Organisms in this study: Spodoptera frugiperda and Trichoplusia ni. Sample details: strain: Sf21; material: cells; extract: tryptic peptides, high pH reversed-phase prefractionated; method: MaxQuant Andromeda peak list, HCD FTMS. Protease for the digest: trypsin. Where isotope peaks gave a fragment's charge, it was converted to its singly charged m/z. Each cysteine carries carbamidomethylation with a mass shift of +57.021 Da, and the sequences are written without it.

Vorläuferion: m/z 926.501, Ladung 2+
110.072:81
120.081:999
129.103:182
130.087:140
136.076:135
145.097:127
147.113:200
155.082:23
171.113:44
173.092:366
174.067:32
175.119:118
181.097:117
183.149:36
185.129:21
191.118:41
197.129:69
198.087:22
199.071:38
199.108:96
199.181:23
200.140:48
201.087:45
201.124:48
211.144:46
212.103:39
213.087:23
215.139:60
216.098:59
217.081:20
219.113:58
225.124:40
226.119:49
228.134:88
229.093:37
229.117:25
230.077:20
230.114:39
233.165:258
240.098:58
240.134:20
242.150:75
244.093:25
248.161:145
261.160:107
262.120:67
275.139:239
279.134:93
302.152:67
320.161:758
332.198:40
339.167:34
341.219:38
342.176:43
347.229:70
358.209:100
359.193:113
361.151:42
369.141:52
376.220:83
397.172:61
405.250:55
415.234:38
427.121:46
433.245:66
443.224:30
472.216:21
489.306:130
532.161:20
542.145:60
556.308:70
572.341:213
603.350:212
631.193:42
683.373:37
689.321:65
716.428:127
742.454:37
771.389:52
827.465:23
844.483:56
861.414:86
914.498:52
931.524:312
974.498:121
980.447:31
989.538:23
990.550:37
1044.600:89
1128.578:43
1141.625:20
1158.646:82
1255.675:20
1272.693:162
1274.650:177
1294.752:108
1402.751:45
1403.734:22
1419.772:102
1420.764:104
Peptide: TAFIFNNLSQLNLQTK
Estimated confidence: near certain
PTMs: none
Intensity explained: 66%
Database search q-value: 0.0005
Observed mass: 1850.987 Da
Annotation: {"120.081": "imm. F", "129.103": "y1-H2O", "130.087": "y1-NH3", "145.097": "a2", "147.113": "y1", "155.082": "b2-H2O", "173.092": "b2", "191.118": "internal-AF-CO", "198.087": "internal-SQ-H2O", "200.140": "internal-NL-CO", "201.124": "internal-LS", "212.103": "internal-QT-H2O", "216.098": "internal-SQ", "219.113": "internal-AF", "228.134": "internal-NL", "229.093": "internal-NN", "230.114": "internal-QT", "233.165": "internal-FI-CO", "242.150": "internal-QL", "248.161": "y2", "261.160": "internal-FI", "262.120": "internal-FN", "302.152": "b3-H2O", "320.161": "b3", "332.198": "internal-AFI", "341.219": "internal-LNL", "342.176": "internal-NNL", "358.209": "y3-H2O", "359.193": "y3-NH3", "376.220": "y3", "405.250": "a4", "415.234": "b4-H2O", "433.245": "b4", "443.224": "internal-NLSQ", "489.306": "y4", "603.350": "y5", "716.428": "y6", "827.465": "y7-NH3", "844.483": "y7", "914.498": "y8-NH3", "931.524": "y8", "1044.600": "y9", "1141.625": "y10-NH3", "1158.646": "y10", "1255.675": "y11-NH3", "1272.693": "y11", "1402.751": "y12-NH3", "1419.772": "y12", "1420.764": "y12+i"}